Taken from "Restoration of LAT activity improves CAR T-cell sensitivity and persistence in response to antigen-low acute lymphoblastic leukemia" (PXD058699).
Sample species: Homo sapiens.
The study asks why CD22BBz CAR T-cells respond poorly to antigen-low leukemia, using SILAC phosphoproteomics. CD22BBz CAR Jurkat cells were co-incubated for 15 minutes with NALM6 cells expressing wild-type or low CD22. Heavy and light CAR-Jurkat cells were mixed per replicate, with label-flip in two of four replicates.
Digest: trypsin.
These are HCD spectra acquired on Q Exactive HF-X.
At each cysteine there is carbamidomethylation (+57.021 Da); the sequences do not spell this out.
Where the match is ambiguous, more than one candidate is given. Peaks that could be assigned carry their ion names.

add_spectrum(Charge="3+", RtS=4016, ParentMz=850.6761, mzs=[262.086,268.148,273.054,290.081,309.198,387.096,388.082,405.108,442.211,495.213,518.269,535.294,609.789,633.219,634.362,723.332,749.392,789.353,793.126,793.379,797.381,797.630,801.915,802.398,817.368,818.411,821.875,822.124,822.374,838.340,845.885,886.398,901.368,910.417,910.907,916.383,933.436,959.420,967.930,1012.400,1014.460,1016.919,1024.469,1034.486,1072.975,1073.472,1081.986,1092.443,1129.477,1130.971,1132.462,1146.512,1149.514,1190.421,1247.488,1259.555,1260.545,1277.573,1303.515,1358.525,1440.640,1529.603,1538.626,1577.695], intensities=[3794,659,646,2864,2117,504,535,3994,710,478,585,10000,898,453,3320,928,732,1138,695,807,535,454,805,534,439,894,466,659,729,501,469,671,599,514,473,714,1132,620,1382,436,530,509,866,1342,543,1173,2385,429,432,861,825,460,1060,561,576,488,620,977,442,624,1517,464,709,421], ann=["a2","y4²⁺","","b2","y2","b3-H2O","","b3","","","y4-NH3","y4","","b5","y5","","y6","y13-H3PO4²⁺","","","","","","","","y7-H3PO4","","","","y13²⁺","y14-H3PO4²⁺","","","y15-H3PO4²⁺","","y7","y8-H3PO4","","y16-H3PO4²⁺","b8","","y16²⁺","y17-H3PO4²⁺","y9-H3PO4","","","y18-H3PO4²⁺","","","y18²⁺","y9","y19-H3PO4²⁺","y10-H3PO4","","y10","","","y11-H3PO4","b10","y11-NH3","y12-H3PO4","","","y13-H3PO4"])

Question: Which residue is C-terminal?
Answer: Arginine (R).

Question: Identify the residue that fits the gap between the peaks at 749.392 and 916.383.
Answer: For a gap of 166.991, the match is serine (S) with phosphorylation, with residue mass 166.998.

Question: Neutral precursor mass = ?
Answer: Applying (m/z − 1.00728) × 3 yields 2549.006 Da.

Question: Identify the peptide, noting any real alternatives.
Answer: CEDLDELHYQDTDS[Phospho]DVPEQR[Label:13C(6)] 99%